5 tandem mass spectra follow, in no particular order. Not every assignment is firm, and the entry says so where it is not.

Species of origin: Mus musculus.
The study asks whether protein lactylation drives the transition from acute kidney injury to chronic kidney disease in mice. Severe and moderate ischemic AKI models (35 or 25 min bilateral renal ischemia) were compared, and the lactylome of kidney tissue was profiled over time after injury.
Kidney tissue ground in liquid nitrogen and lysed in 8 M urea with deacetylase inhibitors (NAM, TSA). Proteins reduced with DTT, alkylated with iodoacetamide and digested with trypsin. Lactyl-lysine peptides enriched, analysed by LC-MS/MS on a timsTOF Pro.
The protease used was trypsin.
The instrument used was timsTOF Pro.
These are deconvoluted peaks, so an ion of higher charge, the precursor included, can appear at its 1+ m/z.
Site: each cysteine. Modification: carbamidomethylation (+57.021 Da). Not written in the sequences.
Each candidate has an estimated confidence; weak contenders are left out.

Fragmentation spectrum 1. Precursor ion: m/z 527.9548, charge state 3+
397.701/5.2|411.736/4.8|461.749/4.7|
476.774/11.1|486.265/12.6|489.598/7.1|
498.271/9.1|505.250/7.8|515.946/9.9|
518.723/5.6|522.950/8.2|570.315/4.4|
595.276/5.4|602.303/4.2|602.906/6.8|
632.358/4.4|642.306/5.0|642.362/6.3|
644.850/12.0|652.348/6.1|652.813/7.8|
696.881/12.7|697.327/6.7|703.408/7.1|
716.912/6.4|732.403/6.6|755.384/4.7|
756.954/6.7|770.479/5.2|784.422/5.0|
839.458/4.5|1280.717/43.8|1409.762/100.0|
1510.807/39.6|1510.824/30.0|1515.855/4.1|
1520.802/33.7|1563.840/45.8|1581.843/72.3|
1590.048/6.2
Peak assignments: nothing assigned
Best candidate: unidentified
Neutral mass: 1580.843 Da

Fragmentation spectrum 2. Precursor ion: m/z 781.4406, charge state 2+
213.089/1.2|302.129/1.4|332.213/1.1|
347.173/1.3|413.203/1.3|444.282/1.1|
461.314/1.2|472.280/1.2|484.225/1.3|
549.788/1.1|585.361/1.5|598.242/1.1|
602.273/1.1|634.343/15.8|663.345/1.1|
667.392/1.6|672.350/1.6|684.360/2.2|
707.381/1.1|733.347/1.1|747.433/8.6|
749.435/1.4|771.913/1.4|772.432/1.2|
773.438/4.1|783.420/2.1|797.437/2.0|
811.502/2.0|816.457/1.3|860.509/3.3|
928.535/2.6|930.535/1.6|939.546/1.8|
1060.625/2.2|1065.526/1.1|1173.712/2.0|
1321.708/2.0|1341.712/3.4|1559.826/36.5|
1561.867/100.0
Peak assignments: y5 at 634.343 | y6 +L at 747.433 | y7 +L at 860.509 | y8 +K(lac) at 1060.625 | y9 +L at 1173.712 | b8 at 928.535 | b2-H2O at 213.089 | b6-H2O at 684.360 | b7-H2O at 797.437 | p-H2O 2+ at 772.432 | p at 1561.867
Best candidate: ETASLK(lac)LLPHQPR 0.75
Neutral mass: 1560.867 Da

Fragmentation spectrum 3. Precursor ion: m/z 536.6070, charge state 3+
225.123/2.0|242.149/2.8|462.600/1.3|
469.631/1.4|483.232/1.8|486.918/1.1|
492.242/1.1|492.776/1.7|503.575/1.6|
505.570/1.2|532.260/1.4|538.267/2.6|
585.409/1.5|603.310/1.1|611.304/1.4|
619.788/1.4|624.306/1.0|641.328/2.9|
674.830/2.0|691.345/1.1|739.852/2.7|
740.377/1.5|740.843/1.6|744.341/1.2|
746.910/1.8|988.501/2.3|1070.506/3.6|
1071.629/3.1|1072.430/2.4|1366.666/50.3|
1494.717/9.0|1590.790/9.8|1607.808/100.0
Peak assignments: y7 at 988.501 | y8 2+ +S at 538.267 | y11 +SGF at 1366.666 | y12 +Q at 1494.717 | b2 +IQ at 242.149 | b10 2+ at 624.306 | y11-H2O 2+ at 674.830 | b2-NH3 at 225.123 | p at 1607.808
Best candidate: IQSGFSFK(hib)EHVDK 0.35
Neutral mass: 1606.799 Da

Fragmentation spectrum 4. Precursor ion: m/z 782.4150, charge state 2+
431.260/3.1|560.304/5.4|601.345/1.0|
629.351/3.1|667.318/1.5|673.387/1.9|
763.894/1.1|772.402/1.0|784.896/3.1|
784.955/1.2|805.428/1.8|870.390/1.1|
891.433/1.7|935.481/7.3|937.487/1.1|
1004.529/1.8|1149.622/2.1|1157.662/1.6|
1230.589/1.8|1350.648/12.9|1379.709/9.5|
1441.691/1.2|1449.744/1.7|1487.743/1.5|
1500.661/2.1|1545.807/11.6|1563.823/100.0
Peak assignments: y4 at 431.260 | y5 +E at 560.304 | y6 +L at 673.387 | y8 +DF at 935.481 | y9 +K(hib) at 1149.622 | y11 +TE at 1379.709 | b5 at 629.351 | b7 +DF at 891.433 | b8 +L at 1004.529 | p at 1563.823
Best candidate: IATEK(hib)DFLEAVNK 0.90
Monoisotopic mass: 1562.8192 Da
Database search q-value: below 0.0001
Neutral mass: 1562.815 Da

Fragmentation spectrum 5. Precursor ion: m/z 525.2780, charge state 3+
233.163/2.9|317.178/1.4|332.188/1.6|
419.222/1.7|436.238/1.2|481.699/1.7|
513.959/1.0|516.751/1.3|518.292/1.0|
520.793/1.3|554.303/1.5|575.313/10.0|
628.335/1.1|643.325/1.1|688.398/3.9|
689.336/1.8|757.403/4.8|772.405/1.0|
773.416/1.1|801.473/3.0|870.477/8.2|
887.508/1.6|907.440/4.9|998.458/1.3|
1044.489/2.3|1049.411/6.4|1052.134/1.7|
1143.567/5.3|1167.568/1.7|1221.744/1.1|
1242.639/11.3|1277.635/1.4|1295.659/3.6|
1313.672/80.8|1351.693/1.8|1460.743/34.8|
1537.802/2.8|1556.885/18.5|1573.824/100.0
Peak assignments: y5 at 689.336 | y7 +FA at 907.440 | y8 +H at 1044.489 | y9 +V at 1143.567 | y10 +V at 1242.639 | y11 +A at 1313.672 | y12 +F at 1460.743 | y11-H2O at 1295.659 | a2 at 233.163 | p at 1573.824
Best candidate: LFAVVHFASHQW(kyn)K 0.80
Neutral mass: 1572.812 Da